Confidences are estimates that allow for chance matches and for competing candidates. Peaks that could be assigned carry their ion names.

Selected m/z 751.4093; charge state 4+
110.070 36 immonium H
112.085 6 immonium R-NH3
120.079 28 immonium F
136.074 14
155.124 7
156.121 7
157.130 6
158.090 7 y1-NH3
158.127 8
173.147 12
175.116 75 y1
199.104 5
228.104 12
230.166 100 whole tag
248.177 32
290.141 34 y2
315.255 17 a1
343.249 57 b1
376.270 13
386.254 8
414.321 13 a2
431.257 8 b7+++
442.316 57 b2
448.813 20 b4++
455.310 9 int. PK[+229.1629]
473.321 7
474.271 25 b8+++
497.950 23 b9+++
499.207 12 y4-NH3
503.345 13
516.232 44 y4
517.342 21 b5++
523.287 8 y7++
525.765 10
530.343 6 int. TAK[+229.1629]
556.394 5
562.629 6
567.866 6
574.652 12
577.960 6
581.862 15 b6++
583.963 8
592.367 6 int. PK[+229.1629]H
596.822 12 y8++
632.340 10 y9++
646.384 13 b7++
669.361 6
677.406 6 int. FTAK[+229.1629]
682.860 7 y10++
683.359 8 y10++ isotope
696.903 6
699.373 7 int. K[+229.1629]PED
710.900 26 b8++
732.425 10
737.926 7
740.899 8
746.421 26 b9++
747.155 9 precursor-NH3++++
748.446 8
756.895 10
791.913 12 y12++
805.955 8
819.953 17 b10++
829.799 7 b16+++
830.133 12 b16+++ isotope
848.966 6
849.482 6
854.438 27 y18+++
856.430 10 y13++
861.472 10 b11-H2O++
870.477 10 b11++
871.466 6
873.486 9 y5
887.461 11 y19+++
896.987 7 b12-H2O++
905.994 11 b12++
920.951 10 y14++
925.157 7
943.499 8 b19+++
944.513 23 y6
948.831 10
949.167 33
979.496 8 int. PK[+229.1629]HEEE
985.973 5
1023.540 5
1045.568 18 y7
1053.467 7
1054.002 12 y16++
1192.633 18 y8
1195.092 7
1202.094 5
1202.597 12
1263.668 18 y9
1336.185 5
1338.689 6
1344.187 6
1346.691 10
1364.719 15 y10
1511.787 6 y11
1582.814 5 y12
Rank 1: [+229.1629]-LVPK[+229.1629]HEEEAFTAFTAK[+229.1629]PEDR (very high, 99%)
Chemical formula: C128[13C]12H219N30[15N]3O39; Calculated mass: 3001.6482 Da; Mass error: -13.3 ppm; Explained intensity: 72%; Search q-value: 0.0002; Protein: Small ribosomal subunit protein mS34 (Mrps34, Q9JIK9); Protein positions: 141-160; Residues the ladder does not order: P3-K4, P17-E18

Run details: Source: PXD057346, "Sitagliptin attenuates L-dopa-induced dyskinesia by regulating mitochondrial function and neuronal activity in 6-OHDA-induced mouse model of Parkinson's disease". Organism of origin: Mus musculus. Recorded for this sample: run type: fraction series; material: striatum; mixed conditions: vehicle + L-dopa and sitagliptin + L-dopa; fraction: fraction 07. The peptides result from digestion with trypsin. Which instrument and fragmentation? Orbitrap Exploris 240 and HCD.